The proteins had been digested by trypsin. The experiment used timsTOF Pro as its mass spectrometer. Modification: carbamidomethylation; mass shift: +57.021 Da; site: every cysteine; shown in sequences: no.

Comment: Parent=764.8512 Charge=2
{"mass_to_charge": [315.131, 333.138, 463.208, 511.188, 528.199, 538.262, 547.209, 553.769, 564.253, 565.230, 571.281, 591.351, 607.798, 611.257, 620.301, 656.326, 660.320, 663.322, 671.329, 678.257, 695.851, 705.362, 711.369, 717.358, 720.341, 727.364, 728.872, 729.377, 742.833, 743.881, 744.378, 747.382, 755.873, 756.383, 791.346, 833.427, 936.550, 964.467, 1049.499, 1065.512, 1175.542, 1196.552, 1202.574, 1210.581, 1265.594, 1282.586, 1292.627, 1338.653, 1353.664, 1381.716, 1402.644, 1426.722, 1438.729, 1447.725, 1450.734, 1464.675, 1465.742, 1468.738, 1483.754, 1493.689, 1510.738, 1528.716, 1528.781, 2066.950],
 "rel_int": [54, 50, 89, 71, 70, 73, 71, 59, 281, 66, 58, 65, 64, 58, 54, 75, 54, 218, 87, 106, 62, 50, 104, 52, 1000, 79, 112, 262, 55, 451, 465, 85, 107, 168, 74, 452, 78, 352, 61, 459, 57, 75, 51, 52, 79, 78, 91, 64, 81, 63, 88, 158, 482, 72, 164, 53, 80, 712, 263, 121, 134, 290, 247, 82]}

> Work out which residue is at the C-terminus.
Arginine, R.

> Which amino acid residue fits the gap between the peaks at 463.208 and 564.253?
Delta = 101.045; match: threonine (T) (residue mass 101.048).

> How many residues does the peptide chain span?
A total of 14 residues.

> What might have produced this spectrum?
1) GSTSMTMLGVTCQR - near certain, 99%

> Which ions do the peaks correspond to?
b4-H2O = 315.131; b4 = 333.138; y3 = 463.208; y4 = 564.253; b6 = 565.230; y5 = 663.322; b7-H2O = 678.257; y6 = 720.341; b8-H2O = 791.346; y7 = 833.427; y8 = 964.467; y9 = 1065.512; y10 = 1196.552

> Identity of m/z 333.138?
The ion observed at m/z 333.138 is b4. It represents the first 4 residues (GSTS), charge 1+.

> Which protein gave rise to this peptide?
Plasminogen (A0A8C7VDQ1, Oncorhynchus mykiss), residues 503 to 516 (shared; other genes: 8).